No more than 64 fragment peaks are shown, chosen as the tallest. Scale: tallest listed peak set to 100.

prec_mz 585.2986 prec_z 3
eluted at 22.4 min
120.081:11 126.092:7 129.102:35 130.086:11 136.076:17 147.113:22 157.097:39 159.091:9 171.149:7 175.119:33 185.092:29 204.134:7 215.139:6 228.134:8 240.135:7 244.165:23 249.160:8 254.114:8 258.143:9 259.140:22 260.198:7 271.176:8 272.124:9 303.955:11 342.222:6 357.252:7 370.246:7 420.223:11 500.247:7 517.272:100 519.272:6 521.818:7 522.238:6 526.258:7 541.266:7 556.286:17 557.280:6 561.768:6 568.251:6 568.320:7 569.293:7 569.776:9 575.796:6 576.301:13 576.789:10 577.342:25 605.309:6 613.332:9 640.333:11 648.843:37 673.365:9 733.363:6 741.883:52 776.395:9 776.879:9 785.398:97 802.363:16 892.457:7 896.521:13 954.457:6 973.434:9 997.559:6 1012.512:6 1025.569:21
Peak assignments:
m/z 175.119: y1+
m/z 420.223: y4+
m/z 517.272: y5+
m/z 259.140: y5++
m/z 673.365: y7+
m/z 1012.512: y10+
m/z 648.843: y12++
m/z 741.883: y13++
m/z 785.398: y14++
m/z 556.286: y15+++
m/z 185.092: b2+
m/z 272.124: b3+
m/z 541.266: b9++
m/z 569.776: b10++
m/z 500.247: y5-NH3+
m/z 576.301: y11-NH3++
m/z 640.333: y12-NH3++
m/z 733.363: y13-NH3++
m/z 776.395: y14-H2O++
m/z 776.879: y14-NH3++
m/z 254.114: b3-H2O+
m/z 568.251: b5-H2O+
m/z 157.097: a2+
m/z 159.091: imm(W)
Sequence: SPSWQRPNQGVPSTGR (confidence 99%)
Mods: none | Chemical formula: C74H116N26O24 | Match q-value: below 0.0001 | Protein match: PDZ and LIM domain protein 5 (PDLIM5, Q96HC4) | Protein positions: 360-375 | Neutral mass: 1752.874 Da | Stretches of unproven order: Q5-R6, P7-Q9, S13-G15

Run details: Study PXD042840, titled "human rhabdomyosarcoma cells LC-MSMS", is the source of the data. The sample was obtained from Homo sapiens. Recorded for this sample: strain: RD cell line; EV-A71 strain H; material: cells; medium: DMEM with 2% FBS; treatment: EV-A71 infection + Pien Tze Huang; dose: 20 µg/mL Pien Tze Huang; MOI 0.01; time: 24 h. Proteins were cut into peptides with trypsin. Fragmentation: HCD; instrument: Q Exactive HF.